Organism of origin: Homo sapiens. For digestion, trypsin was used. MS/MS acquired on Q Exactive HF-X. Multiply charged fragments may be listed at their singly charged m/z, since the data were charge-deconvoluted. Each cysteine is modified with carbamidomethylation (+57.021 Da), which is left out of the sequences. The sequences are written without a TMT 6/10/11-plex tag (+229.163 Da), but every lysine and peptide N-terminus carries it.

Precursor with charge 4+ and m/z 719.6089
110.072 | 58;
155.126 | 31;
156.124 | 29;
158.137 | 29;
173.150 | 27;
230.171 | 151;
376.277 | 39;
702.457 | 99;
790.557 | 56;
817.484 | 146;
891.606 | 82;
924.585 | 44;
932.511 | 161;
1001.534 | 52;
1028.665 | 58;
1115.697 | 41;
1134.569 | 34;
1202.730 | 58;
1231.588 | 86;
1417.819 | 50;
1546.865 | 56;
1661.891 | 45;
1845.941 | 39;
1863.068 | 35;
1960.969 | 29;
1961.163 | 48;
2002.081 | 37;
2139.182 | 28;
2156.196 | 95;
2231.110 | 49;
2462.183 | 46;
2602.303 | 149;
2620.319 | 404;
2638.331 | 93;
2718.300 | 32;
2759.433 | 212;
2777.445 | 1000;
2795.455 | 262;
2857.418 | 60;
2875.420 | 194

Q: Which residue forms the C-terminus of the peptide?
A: That is lysine (K).

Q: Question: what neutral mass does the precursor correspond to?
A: First m/z − 1.00728, then × 4: 2874.406 Da.

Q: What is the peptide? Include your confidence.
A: KDDDS[Phospho]DDESQSSHTGKK (prob. 0.98)

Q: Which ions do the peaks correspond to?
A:
| m/z | ion |
|---|---|
| 376.277 | y_1 |
| 790.557 | y_3 |
| 891.606 | y_4 |
| 1028.665 | y_5 |
| 1115.697 | y_6 |
| 1202.730 | y_7 |
| 1417.819 | y_9 |
| 1546.865 | y_10 |
| 1661.891 | y_11 |
| 702.457 | b_2 |
| 817.484 | b_3 |
| 932.511 | b_4 |
| 1845.941 | y_13-H3PO4 |
| 1960.969 | y_14-H3PO4 |
| 1001.534 | b_5-H3PO4 |
| 1231.588 | b_7-H3PO4 |
| 2875.420 | prec |
| 110.072 | imm H |
| 230.171 | whole tag |

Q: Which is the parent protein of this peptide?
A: E3 UFM1-protein ligase 1 (UFL1, O94874), residues 454 to 470.

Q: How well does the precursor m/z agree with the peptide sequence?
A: Taking 719.6087 as the calculated m/z, the error equals +0.3 ppm.